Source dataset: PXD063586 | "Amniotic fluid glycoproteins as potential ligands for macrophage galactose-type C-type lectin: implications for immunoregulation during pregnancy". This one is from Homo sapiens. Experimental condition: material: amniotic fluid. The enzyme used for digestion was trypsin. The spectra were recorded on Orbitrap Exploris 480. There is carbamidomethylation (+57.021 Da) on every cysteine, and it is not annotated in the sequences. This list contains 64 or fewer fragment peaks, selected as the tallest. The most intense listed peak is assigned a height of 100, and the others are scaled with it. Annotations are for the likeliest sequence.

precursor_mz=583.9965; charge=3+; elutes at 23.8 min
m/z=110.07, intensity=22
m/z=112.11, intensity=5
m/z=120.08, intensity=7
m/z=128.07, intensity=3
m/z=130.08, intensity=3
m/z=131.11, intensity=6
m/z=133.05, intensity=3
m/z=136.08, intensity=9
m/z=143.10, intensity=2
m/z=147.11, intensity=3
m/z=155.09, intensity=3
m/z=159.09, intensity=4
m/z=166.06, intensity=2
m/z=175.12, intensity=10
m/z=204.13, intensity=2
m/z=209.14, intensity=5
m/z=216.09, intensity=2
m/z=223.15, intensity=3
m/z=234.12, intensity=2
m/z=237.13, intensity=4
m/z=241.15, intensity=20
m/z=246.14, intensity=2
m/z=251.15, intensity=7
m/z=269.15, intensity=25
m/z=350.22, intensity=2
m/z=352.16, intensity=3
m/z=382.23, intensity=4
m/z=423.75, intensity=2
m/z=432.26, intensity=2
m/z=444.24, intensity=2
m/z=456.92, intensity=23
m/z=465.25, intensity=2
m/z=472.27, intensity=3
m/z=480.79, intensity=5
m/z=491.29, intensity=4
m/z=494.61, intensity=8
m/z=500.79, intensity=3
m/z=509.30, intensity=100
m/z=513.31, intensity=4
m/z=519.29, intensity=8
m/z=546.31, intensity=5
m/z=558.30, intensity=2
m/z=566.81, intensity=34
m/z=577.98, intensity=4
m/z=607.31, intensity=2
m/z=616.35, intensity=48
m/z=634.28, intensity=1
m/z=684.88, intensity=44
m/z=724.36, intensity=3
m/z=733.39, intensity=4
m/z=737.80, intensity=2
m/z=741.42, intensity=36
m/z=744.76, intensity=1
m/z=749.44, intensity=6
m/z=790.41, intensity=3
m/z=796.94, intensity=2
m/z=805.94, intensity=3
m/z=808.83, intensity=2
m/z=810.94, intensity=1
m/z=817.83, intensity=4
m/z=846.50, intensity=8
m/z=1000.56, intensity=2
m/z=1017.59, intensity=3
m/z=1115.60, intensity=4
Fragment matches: y(1) +R 175.12 | y(4) +PQL 513.31 | y(7)++ +PPR 432.26 | y(8)++ +P 480.79 | y(9) +G 1017.59 | y(9)++ 509.30 | y(10)++ +D 566.81 | y(11)++ +V 616.35 | y(12)++ +H 684.88 | y(12)+++ 456.92 | y(13)++ +L 741.42 | y(13)+++ 494.61 | y(14)++ +E 805.94 | b(2) +(+26)-LE 269.15 | b(4) +LH 519.29 | b(6) +VD 733.39 | b(7) +G 790.41 | b(8)++ +P 444.24 | y(6)-NH3 749.44 | y(7)-NH3 846.50 | y(7)-NH3++ 423.75 | y(9)-NH3 1000.56 | y(9)-NH3++ 500.79 | y(10)-NH3 1115.60 | y(10)-NH3++ 558.30 | y(14)-H2O++ 796.94 | b(4)-H2O++ 251.15 | a(2) 241.15 | a(4) 491.29 | internal HV 237.13 | internal LHV 350.22 | internal HVD 352.16 | internal LHVD 465.25 | imm H 110.07
Shortlist:
1. (+26)-LELHVDGPPPRPQLR | favoured, 80%
2. anything else | outside chance, 20%